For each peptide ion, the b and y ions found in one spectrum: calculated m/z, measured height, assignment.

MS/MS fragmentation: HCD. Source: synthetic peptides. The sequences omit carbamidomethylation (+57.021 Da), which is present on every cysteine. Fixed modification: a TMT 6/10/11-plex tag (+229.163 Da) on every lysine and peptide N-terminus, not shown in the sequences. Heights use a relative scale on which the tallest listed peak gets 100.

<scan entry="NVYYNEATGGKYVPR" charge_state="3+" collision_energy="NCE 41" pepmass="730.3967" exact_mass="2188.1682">
<masses>175.119 186.124 272.172 344.213 371.240 443.282 474.795 503.306 534.303 553.830 589.348 606.345 653.869 710.891 769.408 792.423 828.443 873.954 883.451 909.975 923.488 948.583 1005.604 1012.494 1083.531 1106.652 1177.689 1306.732 1420.775 1583.838</masses>
<heights>29.0 7.0 41.0 100.0 10.0 88.0 3.0 7.0 8.0 7.0 16.0 85.0 3.0 7.0 33.0 7.0 11.0 8.0 26.0 3.0 3.0 4.0 12.0 14.0 4.0 9.0 12.0 5.0 6.0 3.0</heights>
<ion>"y1" "y3²⁺" "y2" "b1" "y3" "b2" "y6²⁺" "y7²⁺" "y4" "y8²⁺" "y9²⁺" "b3" "y10²⁺" "y11²⁺" "b4" "y12²⁺" "b11²⁺" "y13²⁺" "b5" "b12²⁺" "y14²⁺" "y6" "y7" "b6" "b7" "y8" "y9" "y10" "y11" "y12"</ion>
</scan>

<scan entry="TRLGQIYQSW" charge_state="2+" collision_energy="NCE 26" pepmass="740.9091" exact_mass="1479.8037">
<masses>205.097 292.129 420.188 449.787 487.319 531.319 583.251 595.348 600.403 638.864 785.483 898.567 1061.630 1189.689 1276.721</masses>
<heights>20.0 42.0 10.0 11.0 6.0 22.0 5.0 100.0 6.0 88.0 9.0 26.0 28.0 32.0 12.0</heights>
<ion>"y1" "y2" "y3" "b6²⁺" "b2" "b7²⁺" "y4" "b8²⁺" "b3" "b9²⁺" "b5" "b6" "b7" "b8" "b9"</ion>
</scan>

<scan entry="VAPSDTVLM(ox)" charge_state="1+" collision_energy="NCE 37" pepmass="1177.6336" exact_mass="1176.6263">
<masses>166.053 279.137 329.239 400.276 497.328 584.361 699.387 800.435 899.504 1012.588</masses>
<heights>3.0 5.0 93.0 100.0 3.0 7.0 85.0 38.0 24.0 7.0</heights>
<ion>"y1" "y2" "b1" "b2" "b3" "b4" "b5" "b6" "b7" "b8"</ion>
</scan>

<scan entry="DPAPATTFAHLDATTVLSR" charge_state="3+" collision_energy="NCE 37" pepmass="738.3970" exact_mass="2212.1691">
<masses>175.119 262.151 345.197 375.235 442.250 474.303 513.287 556.807 575.351 592.325 610.340 619.822 665.859 676.399 681.377 716.383 733.878 747.436 766.907 769.396 782.425 850.952 862.463 883.472 934.997 975.547 1030.541 1101.578 1112.606 1183.643 1330.711 1431.759</masses>
<heights>26.0 8.0 67.0 9.0 11.0 7.0 100.0 30.0 10.0 5.0 3.0 16.0 2.0 18.0 32.0 2.0 12.0 58.0 1.0 4.0 15.0 6.0 82.0 24.0 3.0 61.0 17.0 33.0 26.0 12.0 3.0 1.0</heights>
<ion>"y1" "y2" "b1" "y3" "b2" "y4" "b3" "y10²⁺" "y5" "y11²⁺" "b4" "b10²⁺" "y12²⁺" "y6" "b5" "y13²⁺" "b12²⁺" "y7" "y14²⁺" "b13²⁺" "b6" "y16²⁺" "y8" "b7" "y18²⁺" "y9" "b8" "b9" "y10" "y11" "y12" "y13"</ion>
</scan>

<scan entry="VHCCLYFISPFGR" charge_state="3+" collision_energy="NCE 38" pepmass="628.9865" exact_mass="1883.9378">
<masses>175.119 232.140 233.652 238.634 313.668 329.239 379.209 393.683 450.225 466.298 476.262 531.757 563.294 626.328 676.378 786.359 823.446 899.443 986.509 1062.506 1099.594 1259.624</masses>
<heights>13.0 4.0 13.0 5.0 27.0 22.0 5.0 100.0 45.0 47.0 31.0 10.0 56.0 15.0 42.0 11.0 44.0 8.0 29.0 3.0 5.0 1.0</heights>
<ion>"y1" "y2" "b2²⁺" "y4²⁺" "b3²⁺" "b1" "y3" "b4²⁺" "b5²⁺" "b2" "y4" "b6²⁺" "y5" "b3" "y6" "b4" "y7" "b5" "y8" "b6" "y9" "y10"</ion>
</scan>